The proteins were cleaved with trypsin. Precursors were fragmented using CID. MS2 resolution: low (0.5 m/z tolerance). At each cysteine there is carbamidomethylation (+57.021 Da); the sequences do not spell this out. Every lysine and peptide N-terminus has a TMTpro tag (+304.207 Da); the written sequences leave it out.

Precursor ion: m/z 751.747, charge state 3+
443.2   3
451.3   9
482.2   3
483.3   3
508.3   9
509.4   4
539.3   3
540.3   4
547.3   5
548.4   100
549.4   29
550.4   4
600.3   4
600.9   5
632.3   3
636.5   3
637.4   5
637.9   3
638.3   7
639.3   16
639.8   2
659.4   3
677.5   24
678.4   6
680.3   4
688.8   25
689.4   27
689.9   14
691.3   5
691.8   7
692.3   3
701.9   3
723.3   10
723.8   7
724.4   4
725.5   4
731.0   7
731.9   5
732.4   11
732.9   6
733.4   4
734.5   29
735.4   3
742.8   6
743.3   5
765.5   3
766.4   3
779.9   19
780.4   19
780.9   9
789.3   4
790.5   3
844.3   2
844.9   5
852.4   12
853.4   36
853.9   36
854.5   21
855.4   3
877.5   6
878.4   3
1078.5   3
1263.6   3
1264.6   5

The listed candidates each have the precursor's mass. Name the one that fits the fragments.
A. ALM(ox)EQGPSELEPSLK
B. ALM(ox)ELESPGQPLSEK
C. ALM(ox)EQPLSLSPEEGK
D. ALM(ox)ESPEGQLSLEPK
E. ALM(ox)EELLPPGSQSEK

D
Matched b and y fragment ions: 5 for A, 7 for B, 8 for C, 10 for D and 4 for E.

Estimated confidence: secure
Ions assigned:
451.3  y1
548.4  y2
549.4  y2 isotope
636.5  b3
659.4  y3-H2O
677.5  y3
678.4  y3 isotope
689.4  b10++
723.3  b11-H2O++
732.4  b11++
765.5  b4
779.9  b12-H2O++
852.4  b5
853.9  b13++
877.5  y5
878.4  y5 isotope
1078.5  b7
1263.6  b9